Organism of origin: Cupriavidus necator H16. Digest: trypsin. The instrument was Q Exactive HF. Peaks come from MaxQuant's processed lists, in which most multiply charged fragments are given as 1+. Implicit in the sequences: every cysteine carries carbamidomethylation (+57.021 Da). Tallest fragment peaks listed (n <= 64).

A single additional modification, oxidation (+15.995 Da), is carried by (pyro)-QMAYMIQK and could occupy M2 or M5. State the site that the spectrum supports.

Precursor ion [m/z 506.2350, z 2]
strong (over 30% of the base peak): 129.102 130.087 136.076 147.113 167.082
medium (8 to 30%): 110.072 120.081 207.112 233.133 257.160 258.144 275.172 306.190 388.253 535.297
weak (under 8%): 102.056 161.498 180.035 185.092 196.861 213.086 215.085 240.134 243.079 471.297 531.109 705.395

b2 at 243.079 and y4 at 535.297: consistent with M5, not with M2. It sits on M5: (pyro)-QMAYM(ox)IQK.

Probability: 0.98
Fragment ions: 147.113 is y1, 275.172 is y2, 388.253 is y3, 535.297 is y4, 243.079 is b2, 129.102 is y1-H2O, 130.087 is y1-NH3, 257.160 is y2-H2O, 258.144 is y2-NH3, 705.395 is y6-CH4SO, 215.085 is a2, 136.076 is Y immonium